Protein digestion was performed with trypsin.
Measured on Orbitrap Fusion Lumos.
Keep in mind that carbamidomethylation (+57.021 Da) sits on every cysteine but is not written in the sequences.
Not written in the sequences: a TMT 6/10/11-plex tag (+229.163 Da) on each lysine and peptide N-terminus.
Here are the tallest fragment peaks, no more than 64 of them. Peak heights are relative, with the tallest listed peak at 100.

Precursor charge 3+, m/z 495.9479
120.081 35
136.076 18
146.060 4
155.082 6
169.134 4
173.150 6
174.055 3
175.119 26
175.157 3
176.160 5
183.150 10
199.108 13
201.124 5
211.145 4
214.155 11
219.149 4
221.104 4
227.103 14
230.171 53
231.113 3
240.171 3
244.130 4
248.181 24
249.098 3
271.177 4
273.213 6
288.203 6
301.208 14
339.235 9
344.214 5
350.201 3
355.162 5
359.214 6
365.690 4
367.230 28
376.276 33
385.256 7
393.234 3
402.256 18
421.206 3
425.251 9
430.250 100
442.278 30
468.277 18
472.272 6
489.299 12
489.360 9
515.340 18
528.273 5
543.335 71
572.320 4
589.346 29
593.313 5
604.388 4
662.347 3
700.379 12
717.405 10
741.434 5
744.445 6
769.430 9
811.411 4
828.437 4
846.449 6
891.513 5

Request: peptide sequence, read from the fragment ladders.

Neutral mass 1484.822 Da (precursor m/z 495.9479, 3+).

From the C-terminus, the y series, with water plus one proton (19.018) as its origin:
y1 175.119: +156.101 = R
y2 288.203: +113.084 = L/I
y3 385.256: +97.053 = P
y4 442.278: +57.022 = G
y5 589.346: +147.068 = F
y6 717.405: +128.059 = Q
y7 846.449: +129.044 = E
The last y ion falls 639.38 short of MH+, which corresponds to an unassigned stretch

We read the b series from the N-terminus, starting from a proton (1.007):
b1 301.208: +300.201 = A with the terminal +229.16
b2 430.250: +129.042 = E
b3 543.335: +113.085 = L/I
b5 769.430: +226.095 = perhaps E + P (order unknown)

Joining the ladders at b 543.335 and y 846.449: 97.05 = P

Peptide match AEIPEQFGPIR; calc. mass 1484.819 Da. Caveat: nothing in these steps tells L from I.

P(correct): 0.99
Ions assigned:
175.119: y1
288.203: y2
385.256: y3
442.278: y4
589.346: y5
717.405: y6
846.449: y7
593.313: y10²⁺
301.208: b1
430.250: b2
543.335: b3
769.430: b5
271.177: y2-NH3
425.251: y4-NH3
572.320: y5-NH3
700.379: y6-NH3
828.437: y7-H2O
273.213: a1
402.256: a2
515.340: a3
741.434: a5
155.082: internal GP
183.150: internal IP-CO
199.108: internal PE-CO
211.145: internal IP
227.103: internal PE
355.162: internal PEQ
120.081: immonium F
230.171: intact tag